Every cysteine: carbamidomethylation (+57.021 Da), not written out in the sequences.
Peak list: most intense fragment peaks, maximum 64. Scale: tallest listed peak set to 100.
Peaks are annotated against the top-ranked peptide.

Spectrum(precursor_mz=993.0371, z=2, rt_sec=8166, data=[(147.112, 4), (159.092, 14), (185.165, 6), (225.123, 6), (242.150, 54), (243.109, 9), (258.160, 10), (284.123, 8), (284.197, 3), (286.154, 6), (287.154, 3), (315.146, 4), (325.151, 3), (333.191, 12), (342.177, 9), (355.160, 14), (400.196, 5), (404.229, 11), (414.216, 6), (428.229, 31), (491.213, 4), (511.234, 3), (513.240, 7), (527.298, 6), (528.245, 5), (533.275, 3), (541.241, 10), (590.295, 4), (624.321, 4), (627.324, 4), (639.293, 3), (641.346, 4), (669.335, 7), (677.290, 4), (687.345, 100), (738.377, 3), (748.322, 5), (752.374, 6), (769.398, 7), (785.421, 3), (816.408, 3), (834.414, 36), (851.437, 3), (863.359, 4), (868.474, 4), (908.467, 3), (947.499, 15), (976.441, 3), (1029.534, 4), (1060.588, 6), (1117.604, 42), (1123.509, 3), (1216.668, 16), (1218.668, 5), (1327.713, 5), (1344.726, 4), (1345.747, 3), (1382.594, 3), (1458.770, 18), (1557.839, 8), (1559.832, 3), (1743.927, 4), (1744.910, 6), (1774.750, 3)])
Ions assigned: [(687.345, "y6"), (242.150, "b2"), (1117.604, "y10"), (834.414, "y7"), (428.229, "b3"), (1458.770, "y13"), (1216.668, "y11"), (947.499, "y8"), (355.160, "internal PGEA"), (159.092, "immonium W"), (333.191, "y2"), (404.229, "y3"), (541.241, "internal PGEAW"), (258.160, "internal WV-CO"), (243.109, "internal NQ"), (342.177, "internal VNQ"), (284.123, "internal PGE"), (1557.839, "y14"), (669.335, "y6-H2O"), (769.398, "b6"), (752.374, "b6-NH3"), (286.154, "internal WV"), (527.298, "b4"), (1060.588, "y9"), (414.216, "internal QWV"), (225.123, "b2-NH3"), (400.196, "internal WVN"), (1327.713, "y12-NH3"), (590.295, "y5"), (1344.726, "y12"), (315.146, "internal QW"), (868.474, "b7"), (641.346, "b5"), (147.112, "y1"), (1743.927, "y15"), (624.321, "b5-NH3"), (533.275, "y4"), (908.467, "b8-NH3"), (284.197, "internal GLL"), (816.408, "y7-H2O"), (851.437, "b7-NH3")]
Possible peptides: {"IQWVNQVGLLFPGEAWK": 0.99}
Modified residues: none | Formula: C96H141N23O23 | Bond coverage: 15 of 16 | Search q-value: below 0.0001 | Protein: Alginate export domain-containing protein (B9G79_02685, A0A1Z3N565) | Precursor neutral mass: 1984.060 Da
Likely also present: VIGGFEEEFLDAWNDDK (2+, m/z 992.45): y4 491.213, y5 677.290, y6 748.322, y8 976.441, y9 1123.509

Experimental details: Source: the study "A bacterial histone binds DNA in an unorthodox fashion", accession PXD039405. Sample conditions: organism: Bdellovibrio bacteriovorus; material: cells; extract: whole cell extract; method: Q Exactive, HCD, 120 min gradient. Proteins were cut into peptides with trypsin. Note that fragmentation was by HCD.